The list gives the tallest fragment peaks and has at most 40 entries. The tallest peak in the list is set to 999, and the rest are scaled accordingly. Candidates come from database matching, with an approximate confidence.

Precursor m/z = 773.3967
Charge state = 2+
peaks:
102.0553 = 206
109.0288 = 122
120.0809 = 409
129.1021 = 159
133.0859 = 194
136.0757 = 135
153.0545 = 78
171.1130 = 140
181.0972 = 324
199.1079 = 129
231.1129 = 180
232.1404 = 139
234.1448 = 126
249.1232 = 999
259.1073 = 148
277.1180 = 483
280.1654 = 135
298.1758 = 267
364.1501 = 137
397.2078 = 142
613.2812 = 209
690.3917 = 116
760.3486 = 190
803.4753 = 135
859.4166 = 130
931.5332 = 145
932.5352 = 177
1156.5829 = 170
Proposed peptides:
1. EFLPTVVFSEYSK [0.99]
PTMs: none; Monoisotopic mass: 1544.7763 Da; Mass error: +1.7 ppm; Cleavages seen: 7 of 12; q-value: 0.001; Taxon: Rattus norvegicus; Residues the ladder does not order: E1-F2, P4-V6, S9-E10, S12-K13
Peak labels: 102.0553 = a1; 120.0809 = imm(F); 129.1021 = y1-H2O; 136.0757 = imm(Y); 171.1130 = int PT-CO; 181.0972 = int PT-H2O; 199.1079 = int PT; 234.1448 = y2; 249.1232 = a2; 259.1073 = b2-H2O; 277.1180 = b2; 280.1654 = int PTV-H2O; 298.1758 = int PTV; 364.1501 = int FSE; 397.2078 = y3; 613.2812 = y5; 760.3486 = y6; 859.4166 = y7; 1156.5829 = y10

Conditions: The sample originates from Rattus norvegicus. Experimental condition: method: nanoLC-MS/MS, data-dependent acquisition, label-free. The proteins were cleaved with trypsin.